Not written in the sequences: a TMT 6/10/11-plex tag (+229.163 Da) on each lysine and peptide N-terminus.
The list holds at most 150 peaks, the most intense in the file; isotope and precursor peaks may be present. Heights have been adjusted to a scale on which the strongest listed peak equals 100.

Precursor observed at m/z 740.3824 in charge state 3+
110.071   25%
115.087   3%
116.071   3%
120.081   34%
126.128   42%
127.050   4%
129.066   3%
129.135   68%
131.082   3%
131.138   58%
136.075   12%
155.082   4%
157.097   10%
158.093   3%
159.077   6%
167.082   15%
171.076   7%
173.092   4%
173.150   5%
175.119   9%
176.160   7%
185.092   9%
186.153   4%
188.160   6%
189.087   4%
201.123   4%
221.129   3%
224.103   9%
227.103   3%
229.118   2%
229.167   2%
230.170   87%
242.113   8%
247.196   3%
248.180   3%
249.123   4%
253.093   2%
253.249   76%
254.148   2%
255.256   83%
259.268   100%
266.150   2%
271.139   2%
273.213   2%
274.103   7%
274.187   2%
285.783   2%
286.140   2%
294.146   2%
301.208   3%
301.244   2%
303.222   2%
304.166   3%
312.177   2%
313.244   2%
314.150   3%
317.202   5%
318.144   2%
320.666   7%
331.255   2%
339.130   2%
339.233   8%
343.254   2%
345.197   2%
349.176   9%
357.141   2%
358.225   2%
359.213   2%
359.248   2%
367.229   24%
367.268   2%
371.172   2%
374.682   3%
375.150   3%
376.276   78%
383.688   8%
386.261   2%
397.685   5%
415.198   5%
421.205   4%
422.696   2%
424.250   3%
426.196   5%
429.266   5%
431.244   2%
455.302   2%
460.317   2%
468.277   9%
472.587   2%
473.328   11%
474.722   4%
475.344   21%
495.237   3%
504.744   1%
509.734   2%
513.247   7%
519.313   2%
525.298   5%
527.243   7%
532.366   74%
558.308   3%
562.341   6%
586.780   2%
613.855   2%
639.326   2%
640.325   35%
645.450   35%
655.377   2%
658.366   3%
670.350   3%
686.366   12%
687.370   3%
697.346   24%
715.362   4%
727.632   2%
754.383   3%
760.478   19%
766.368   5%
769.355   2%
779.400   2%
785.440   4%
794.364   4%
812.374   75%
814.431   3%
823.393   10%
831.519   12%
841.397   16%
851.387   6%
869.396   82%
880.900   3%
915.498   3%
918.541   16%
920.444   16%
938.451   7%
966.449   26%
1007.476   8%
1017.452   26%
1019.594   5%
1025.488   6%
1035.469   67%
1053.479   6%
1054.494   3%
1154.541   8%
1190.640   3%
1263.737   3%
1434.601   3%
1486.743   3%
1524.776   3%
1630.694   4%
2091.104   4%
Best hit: HTGDGDGPSFTSADLGVK
Confidence: very high, 99%
Molecular formula: C90[13C]8H153N23[15N]2O33
Matched intensity: 65%
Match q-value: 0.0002
Source protein: Cysteine proteinase inhibitor (KIW84_044763, A0A9D4XGY3)
Location: 133-150
Species: Pisum sativum
Neutral mass: 2218.125 Da
Fragment ions:
- 110.071: imm. H
- 120.081: imm. F
- 126.128: reporter
- 129.135: reporter
- 131.082: internal TG-CO
- 131.138: reporter
- 155.082: internal GP
- 157.097: internal GV
- 159.077: internal TG
- 167.082: internal PS-H2O
- 171.076: internal TS-H2O
- 185.092: internal PS
- 189.087: internal TS
- 201.123: internal DL-CO
- 221.129: internal FT-CO
- 224.103: internal GPS-H2O
- 229.118: internal DL
- 230.170: tag ion
- 242.113: internal GPS
- 249.123: internal FT
- 254.148: b3-H2O++
- 274.103: internal TGD
- 286.140: internal DLG
- 320.666: b4++
- 339.233: a1
- 349.176: b5++
- 357.141: internal DGPS
- 359.248: y1-NH3
- 367.229: b1
- 375.150: internal TSAD
- 376.276: y1
- 397.685: b6-H2O++
- 426.196: b7-H2O++
- 468.277: b2
- 474.722: b8-H2O++
- 475.344: y2
- 525.298: b3
- 527.243: b9++
- 532.366: y3
- 640.325: b4
- 645.450: y4
- 697.346: b5
- 760.478: y5
- 794.364: b6-H2O
- 812.374: b6
- 831.519: y6
- 841.397: a7
- 851.387: b7-H2O
- 869.396: b7
- 918.541: y7
- 938.451: a8
- 966.449: b8
- 1019.594: y8
- 1025.488: a9
- 1035.469: b9-H2O
- 1053.479: b9

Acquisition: Sample: Lathyrus oleraceus subsp. oleraceus. Conditions of this sample: material: seed protein isolate. Digestion protease: trypsin. The measurements were made on Q Exactive.